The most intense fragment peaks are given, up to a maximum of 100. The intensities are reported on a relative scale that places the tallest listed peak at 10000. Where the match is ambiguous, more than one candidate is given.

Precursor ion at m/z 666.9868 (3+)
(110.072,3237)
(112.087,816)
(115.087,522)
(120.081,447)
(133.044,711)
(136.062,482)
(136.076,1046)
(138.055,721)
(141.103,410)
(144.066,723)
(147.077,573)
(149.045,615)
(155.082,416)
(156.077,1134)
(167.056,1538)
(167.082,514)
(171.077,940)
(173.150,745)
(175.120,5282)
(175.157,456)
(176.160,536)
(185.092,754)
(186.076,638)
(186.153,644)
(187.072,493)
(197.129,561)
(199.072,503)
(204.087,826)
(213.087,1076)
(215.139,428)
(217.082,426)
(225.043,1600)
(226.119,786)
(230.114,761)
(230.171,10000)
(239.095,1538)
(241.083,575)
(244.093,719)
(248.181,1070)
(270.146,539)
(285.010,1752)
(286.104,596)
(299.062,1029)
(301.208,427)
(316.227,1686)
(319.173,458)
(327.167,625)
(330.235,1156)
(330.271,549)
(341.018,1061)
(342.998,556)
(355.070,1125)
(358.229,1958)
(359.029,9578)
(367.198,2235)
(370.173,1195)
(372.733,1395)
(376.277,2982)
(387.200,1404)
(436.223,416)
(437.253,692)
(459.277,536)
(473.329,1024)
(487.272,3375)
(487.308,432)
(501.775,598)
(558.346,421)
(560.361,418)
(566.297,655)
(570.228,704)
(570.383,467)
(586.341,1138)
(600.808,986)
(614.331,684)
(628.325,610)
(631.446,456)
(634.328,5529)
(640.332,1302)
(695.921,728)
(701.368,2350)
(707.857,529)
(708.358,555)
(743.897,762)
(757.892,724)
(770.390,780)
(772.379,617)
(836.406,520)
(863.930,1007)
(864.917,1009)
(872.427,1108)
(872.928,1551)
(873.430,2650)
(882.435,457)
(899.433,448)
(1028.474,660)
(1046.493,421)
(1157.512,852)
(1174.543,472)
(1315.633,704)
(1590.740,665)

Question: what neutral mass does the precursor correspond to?
Subtract 1.00728 from the m/z and multiply the result by 3: 1997.939 Da.

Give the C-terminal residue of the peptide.
Arginine, R.

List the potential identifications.
  [TMT6plex]-QEVDS[Phospho]EEEK[TMT6plex]PDR, 0.99

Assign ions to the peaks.
230.171 whole tag
634.328 prec-H3PO4^3
175.120 y1
487.272 b2
701.368 b4
358.229 b1
387.200 y3
372.733 y4^2
370.173 y3-NH3
330.235 a1
586.341 b3
863.930 b11-H3PO4^2
600.808 y8-H3PO4^2
1157.512 b8-H3PO4
112.087 immonium R-NH3
770.390 b5-H3PO4
757.892 b9-H3PO4^2
1315.633 y9-H3PO4
437.253 y5^2
1028.474 b7-H3PO4
566.297 y7^2
772.379 y11-H3PO4^2
501.775 y6^2
708.358 y10-H3PO4^2+i
459.277 a2
707.857 y10-H3PO4^2
899.433 b6-H3PO4
558.346 a3

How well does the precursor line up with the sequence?
The m/z calculates to 666.9856, so the error is +1.8 ppm.

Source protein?
Cysteine-rich protein 2-binding protein (Kat14, Q8CID0), residues 409 to 420.